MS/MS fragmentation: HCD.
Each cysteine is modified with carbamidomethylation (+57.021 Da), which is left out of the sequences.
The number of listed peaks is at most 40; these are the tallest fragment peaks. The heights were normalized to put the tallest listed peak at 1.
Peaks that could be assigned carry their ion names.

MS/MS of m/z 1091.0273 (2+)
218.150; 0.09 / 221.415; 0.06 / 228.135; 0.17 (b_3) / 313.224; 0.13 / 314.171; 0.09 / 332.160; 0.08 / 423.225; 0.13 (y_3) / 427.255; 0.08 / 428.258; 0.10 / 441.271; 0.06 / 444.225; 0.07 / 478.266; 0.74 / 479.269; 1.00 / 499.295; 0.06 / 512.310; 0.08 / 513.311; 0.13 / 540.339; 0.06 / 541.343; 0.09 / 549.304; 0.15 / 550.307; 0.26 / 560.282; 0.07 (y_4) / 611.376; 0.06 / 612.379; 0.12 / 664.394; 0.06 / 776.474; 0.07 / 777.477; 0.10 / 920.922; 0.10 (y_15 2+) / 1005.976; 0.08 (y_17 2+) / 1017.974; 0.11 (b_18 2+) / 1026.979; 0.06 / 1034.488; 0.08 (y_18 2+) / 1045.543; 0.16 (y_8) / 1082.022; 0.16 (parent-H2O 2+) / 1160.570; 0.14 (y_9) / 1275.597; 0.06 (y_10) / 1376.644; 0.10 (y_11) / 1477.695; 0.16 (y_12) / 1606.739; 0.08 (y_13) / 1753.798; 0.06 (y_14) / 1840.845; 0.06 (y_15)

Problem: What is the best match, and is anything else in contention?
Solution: IGGLSFETTDDSLREHFEK
Posterior probability: 0.99

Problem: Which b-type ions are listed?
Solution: b3 and b18.

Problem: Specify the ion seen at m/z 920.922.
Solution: Ion: y_15 2+. m/z: 920.922. Corresponds to the last 15 residues (SFETTDDSLREHFEK), charge 2+.

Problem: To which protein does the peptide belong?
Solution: Heterogeneous nuclear ribonucleoprotein A3 (HNRNPA3, P51991), residues 39 to 57.